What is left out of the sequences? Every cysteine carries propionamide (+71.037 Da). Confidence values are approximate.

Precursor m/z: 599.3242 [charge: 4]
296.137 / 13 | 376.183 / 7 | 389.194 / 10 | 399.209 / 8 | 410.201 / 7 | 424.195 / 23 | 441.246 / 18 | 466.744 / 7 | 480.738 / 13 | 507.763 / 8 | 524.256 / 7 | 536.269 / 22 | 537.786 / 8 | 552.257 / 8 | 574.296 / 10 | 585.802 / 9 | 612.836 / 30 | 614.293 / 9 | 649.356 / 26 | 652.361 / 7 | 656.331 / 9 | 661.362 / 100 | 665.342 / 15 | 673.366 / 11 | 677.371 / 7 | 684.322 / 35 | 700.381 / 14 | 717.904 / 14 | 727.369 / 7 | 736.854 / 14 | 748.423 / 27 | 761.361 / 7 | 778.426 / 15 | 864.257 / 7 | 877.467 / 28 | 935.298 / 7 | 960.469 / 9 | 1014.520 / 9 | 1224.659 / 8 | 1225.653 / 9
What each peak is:
mz,ion
296.137,b3
389.194,int(HPGP)
399.209,y3
424.195,b8^2+
441.246,y11^3+
480.738,b9^2+
507.763,y8^2+
536.269,y4
552.257,int(PGPHY)
574.296,int(PPIHE)
585.802,b11^2+
612.836,y10^2+
649.356,y5
652.361,y11-H2O^2+
656.331,a7
661.362,y11^2+
665.342,int(PGPHYL)
673.366,int(PPIHEV)
684.322,b7
700.381,y18^3+
717.904,y12^2+
748.423,y6
877.467,y7
960.469,b9
1014.520,y8
1224.659,y10
1225.653,y10 M+1
Top hit: ASHPGPHYLLPPIHEVIHSHR (99%)
Elemental formula: C110H164N34O27
Calculated monoisotopic mass: 2393.2505 Da
From protein: Hyaluronan and proteoglycan link protein 2 (HAPLN2, Q9GZV7)
Residues: 29-49
Species: Homo sapiens
Neutral mass: 2393.268 Da
Order taken from the database: A1-H3, P4-H7, P12-I13, S19-R21

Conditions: This sample is of Homo sapiens origin. The enzyme used for digestion was trypsin. Instrument | timsTOF Pro.